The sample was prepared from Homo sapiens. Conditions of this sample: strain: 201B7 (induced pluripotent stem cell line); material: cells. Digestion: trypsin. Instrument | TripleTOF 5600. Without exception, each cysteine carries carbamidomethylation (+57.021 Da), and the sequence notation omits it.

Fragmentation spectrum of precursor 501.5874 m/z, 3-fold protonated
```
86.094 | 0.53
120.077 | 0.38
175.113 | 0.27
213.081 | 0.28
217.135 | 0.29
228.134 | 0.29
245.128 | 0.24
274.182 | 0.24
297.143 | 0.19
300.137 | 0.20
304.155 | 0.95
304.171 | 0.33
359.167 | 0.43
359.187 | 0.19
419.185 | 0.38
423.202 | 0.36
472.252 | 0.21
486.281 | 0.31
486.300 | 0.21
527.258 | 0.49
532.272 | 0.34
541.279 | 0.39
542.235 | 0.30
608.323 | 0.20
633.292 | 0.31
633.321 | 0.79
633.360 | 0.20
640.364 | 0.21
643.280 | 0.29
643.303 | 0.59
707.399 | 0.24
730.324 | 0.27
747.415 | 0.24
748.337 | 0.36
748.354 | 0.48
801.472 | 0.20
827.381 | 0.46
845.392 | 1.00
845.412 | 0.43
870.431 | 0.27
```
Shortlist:
1. MINLSVPDTIDER, probability 0.99
Formula: C63H107N17O23S | Calculated mass: 1501.7446 Da | Bond coverage: 9 of 12 | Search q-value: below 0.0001 | Neutral mass: 1501.740 Da
Explained peaks:
y2 304.155
y3 419.185
y4 532.272
y5 633.321
y6 748.354
y7 845.392
y7++ 423.202
b2 245.128
b3 359.167
b4 472.252
b8 870.431
y6-H2O 730.324
y7-H2O 827.381
b5-H2O 541.279
a2 217.135
internal IN 228.134
immonium L/I 86.094